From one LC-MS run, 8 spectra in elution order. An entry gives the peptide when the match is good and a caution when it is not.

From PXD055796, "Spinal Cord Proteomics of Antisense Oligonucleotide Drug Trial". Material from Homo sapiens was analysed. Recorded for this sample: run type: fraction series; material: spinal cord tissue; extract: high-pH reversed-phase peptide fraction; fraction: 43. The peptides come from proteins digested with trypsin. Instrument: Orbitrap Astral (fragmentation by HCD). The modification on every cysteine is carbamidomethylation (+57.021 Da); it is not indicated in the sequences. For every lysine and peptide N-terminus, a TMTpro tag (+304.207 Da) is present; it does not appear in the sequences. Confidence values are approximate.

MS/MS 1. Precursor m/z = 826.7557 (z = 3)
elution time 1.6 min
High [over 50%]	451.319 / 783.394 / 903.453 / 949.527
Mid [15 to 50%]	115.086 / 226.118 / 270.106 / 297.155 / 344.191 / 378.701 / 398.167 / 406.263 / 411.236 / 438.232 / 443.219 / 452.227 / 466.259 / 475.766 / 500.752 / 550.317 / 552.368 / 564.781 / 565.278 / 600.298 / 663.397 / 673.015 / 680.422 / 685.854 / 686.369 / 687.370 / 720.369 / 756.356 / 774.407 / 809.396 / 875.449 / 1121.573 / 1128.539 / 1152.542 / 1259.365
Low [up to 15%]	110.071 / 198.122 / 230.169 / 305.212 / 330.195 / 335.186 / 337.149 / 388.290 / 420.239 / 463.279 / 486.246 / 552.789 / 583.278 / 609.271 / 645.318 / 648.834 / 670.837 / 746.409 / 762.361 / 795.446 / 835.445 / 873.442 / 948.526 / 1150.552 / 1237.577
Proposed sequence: TGSHSEPQARGDPGDQTK with an M+2 precursor, toss-up, 50%; else TGSHSEPQ(+0.98)ARGDPGDQTK with an M+1 precursor, toss-up, 40%
Species: Homo sapiens | Measured neutral mass: 2477.245 Da (M+2 peak)
Assigned peaks for the leading candidate: y6 = 949.527, b6 = 903.453, y1 = 451.319, b5-H2O^2 = 378.701, b4 = 687.370, y3 = 680.422, b6-H2O^2 = 443.219, PQ internal = 226.118, y8 = 1121.573, y2 = 552.368, y3-NH3 = 663.397, b6^2 = 452.227, b8^2+i = 565.278, PQA internal = 297.155, b8^2 = 564.781, b5 = 774.407, b8 = 1128.539, a6 = 875.449, b1 = 406.263, GDP internal = 270.106, b9^2 = 600.298, b7^2 = 500.752, y6-H2O^2 = 466.259, b3 = 550.317, b4^2 = 344.191, PGDQ internal = 398.167, a5 = 746.409, b2 = 463.279, whole tag = 305.212, immonium H = 110.071, y8-NH3^2 = 552.789, b4-H2O^2 = 335.186, y4 = 795.446, PQ-CO internal = 198.122, y5-NH3 = 835.445

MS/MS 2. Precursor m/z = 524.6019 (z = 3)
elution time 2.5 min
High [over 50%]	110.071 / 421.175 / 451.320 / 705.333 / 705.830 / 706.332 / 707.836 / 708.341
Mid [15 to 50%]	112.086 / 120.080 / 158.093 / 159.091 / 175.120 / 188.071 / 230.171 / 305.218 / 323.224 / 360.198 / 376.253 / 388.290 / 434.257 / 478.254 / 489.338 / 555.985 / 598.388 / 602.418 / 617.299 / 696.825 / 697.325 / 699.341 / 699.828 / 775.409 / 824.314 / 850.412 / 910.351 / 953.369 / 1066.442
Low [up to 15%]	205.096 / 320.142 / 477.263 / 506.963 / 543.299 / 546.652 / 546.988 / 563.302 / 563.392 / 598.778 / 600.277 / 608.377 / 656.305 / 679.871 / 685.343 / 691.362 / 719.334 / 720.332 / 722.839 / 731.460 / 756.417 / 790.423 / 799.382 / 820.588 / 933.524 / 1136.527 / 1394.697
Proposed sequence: AIIESDQEQGR, carrying a sodium ion in place of a proton (+21.982 Da) at an undetermined site, very likely, 90%
Species: Homo sapiens | Measured neutral mass: 1570.784 Da
Assigned peaks: y7^2 = 421.175, y5 = 617.299, y1 = 175.120, y3 = 360.198, b1 = 376.253, b2 = 489.338, y9-NH3 = 1066.442, b3 = 602.418, immonium R-NH3 = 112.086, y7-NH3 = 824.314, y1-NH3 = 158.093, b4 = 731.460, y5-NH3 = 600.277, y10^2 = 598.778

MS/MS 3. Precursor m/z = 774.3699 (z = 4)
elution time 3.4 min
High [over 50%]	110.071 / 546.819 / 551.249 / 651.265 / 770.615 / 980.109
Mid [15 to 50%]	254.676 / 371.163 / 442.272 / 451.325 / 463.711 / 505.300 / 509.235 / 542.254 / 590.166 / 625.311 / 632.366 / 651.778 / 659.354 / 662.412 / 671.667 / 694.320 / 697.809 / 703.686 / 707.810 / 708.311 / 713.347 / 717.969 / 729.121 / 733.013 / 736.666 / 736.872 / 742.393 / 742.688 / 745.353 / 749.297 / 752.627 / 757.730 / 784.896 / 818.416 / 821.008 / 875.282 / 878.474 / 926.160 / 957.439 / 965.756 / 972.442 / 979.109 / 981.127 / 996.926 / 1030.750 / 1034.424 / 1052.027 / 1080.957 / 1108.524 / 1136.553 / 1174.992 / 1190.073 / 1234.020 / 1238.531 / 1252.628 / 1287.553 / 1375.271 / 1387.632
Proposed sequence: HTECCHGDLLECADDRADLAK, likely, 80%; else another sequence or form, long shot, 20%
Measured neutral mass: 3093.450 Da
Assigned peaks: y7^2 = 546.819, immonium H = 110.071, b8^2 = 651.265, y16^2 = 1052.027, b9^2+i = 708.311, b9^2 = 707.810, b1 = 442.272

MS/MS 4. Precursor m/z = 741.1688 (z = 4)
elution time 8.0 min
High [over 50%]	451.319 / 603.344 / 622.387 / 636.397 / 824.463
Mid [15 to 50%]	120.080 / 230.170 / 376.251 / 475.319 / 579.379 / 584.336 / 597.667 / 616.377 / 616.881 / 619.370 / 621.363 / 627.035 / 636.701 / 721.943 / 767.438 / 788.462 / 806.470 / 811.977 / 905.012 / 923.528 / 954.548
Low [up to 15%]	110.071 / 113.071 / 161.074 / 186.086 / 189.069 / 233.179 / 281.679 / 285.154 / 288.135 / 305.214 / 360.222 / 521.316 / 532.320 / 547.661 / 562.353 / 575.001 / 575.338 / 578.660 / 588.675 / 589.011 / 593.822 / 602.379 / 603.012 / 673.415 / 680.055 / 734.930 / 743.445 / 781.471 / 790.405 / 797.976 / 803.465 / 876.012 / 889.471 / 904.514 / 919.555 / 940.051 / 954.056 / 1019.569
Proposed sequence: AVFPSIVGRPRHQ(+0.98)GVMVGMGQK with an M+1 precursor, very likely, 90%
Molecular formula: C119[13C]14H220N34[15N]4O33S2 | Calculated monoisotopic mass: 2959.6498 Da | Measured neutral mass: 2960.646 Da (M+1 peak) | Residues whose order the peaks leave open: P4-S5, V7-R9, P10-Q13
Assigned peaks: y3 = 636.397, y1 = 451.319, b14^3 = 603.344, y5 = 824.463, b3 = 622.387, b2 = 475.319, b13^3 = 584.336, y6 = 923.528, b14^2+i = 905.012, b5 = 806.470, y4 = 767.438, y2 = 579.379, immonium F = 120.080, b1 = 376.251, b5-H2O = 788.462, y3-NH3 = 619.370, b9^2+i = 616.881, b9^2 = 616.377, b6 = 919.555, y2-NH3 = 562.353, immonium H = 110.071, GM internal = 189.069, b15^2 = 954.056, whole tag = 305.214, b16^3 = 680.055, b14^2 = 904.514, GQ internal = 186.086, b16^2 = 1019.569, y2-NH3^2 = 281.679, GM-CO internal = 161.074, GVM internal = 288.135, b13^2 = 876.012

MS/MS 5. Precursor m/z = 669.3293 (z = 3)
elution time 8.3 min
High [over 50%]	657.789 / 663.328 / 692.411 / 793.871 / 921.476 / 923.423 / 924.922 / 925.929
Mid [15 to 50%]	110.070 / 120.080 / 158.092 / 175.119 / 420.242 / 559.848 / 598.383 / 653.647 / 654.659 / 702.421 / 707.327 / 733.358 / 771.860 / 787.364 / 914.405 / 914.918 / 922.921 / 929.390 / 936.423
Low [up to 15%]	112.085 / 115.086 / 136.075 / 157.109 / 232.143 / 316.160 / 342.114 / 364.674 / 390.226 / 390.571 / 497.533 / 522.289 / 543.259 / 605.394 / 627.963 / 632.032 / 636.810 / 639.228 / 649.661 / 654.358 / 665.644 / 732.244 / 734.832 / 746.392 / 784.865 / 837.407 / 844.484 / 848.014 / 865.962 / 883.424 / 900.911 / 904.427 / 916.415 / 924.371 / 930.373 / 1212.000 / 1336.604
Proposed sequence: DENATLDGGDVLFTGR + a sodium ion in place of a proton (+21.982 Da) (site open), toss-up, 40%; else another sequence or form, toss-up, 60%
Measured neutral mass: 2004.966 Da
Assigned peaks: y9 = 921.476, y15^2 = 793.871, y6 = 692.411, b3 = 663.328, immonium F = 120.080, y1 = 175.119, b1 = 420.242, y1-NH3 = 158.092, y3-NH3 = 316.160, y15-H2O^2 = 784.865, immonium R-NH3 = 112.085, y12^2 = 636.810, y1-H2O = 157.109, y2 = 232.143

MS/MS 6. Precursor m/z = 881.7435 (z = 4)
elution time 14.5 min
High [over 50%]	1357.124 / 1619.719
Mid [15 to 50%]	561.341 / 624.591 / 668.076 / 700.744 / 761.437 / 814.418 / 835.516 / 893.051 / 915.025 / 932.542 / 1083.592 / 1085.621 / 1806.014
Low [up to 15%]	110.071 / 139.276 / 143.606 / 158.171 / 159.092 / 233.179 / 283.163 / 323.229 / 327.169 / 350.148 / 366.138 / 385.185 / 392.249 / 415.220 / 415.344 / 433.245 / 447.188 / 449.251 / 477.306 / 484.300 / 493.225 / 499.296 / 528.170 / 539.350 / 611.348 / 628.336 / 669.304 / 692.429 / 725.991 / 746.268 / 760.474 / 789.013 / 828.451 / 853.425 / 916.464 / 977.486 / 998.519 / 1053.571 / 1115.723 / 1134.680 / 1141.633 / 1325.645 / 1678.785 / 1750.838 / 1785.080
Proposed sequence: KGKELDSNPFASLVFYWEPLNR with an M+1 precursor, likely, 70%; else another sequence or form, long shot, 30%
Measured neutral mass: 3522.945 Da (M+1 peak)
Assigned peaks: b11^3 = 700.744, b8^2 = 893.051, b9-H2O^2 = 932.542, y6 = 814.418, b12-NH3^2 = 1085.621, b5-H2O^2 = 725.991, b8 = 1785.080, y5 = 628.336, immonium W = 159.092, y7 = 977.486, y4 = 499.296

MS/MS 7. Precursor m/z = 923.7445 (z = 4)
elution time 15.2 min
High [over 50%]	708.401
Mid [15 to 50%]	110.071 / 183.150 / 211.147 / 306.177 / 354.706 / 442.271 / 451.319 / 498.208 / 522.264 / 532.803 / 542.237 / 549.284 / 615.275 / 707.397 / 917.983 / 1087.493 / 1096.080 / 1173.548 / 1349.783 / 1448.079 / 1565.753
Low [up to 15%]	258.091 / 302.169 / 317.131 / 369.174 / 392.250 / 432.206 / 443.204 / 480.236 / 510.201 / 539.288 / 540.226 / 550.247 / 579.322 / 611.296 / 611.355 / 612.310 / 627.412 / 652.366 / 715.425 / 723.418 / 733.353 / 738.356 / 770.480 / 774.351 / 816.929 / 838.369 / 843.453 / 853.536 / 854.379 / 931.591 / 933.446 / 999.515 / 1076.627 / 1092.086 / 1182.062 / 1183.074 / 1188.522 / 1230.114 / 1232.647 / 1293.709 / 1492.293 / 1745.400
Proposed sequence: GCPNEPNFGSLSALVYQHSIIPLALPCK with an M+1 precursor, toss-up, 60%; else another sequence or form, toss-up, 40%
Measured neutral mass: 3690.949 Da (M+1 peak)
Assigned peaks: y3 = 708.401, b19-NH3^2 = 1173.548, y3^2 = 354.706, y1 = 451.319, b2 = 522.264, y2^2 = 306.177, immonium H = 110.071, y2 = 611.355, b19^2 = 1182.062, b20-NH3^2 = 1230.114, b25^2 = 1492.293, b4 = 733.353

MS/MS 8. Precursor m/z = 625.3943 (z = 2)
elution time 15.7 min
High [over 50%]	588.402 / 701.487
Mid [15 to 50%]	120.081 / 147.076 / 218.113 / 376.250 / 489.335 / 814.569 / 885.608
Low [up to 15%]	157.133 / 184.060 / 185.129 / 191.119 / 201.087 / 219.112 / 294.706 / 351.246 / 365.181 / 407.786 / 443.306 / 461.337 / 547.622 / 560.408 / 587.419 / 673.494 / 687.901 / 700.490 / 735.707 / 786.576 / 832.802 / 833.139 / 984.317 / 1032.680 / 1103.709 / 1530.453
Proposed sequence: ALVLIAFAQ, near certain, 99%
Molecular formula: C54[13C]7H101N11[15N]2O14 | Calculated monoisotopic mass: 1248.7766 Da | Species: Homo sapiens | Measured neutral mass: 1248.774 Da | Residues whose order the peaks leave open: none
Assigned peaks: b4 = 701.487, b3 = 588.402, y1 = 147.076, immonium F = 120.081, y2 = 218.113, b2 = 489.335, b5 = 814.569, b6 = 885.608, b1 = 376.250, AF internal = 219.112, y2-NH3 = 201.087, AF-CO internal = 191.119, a3 = 560.408, b8 = 1103.709, b7 = 1032.680, a2 = 461.337, IA internal = 185.129, y3 = 365.181, a4 = 673.494, a5 = 786.576, IA-CO internal = 157.133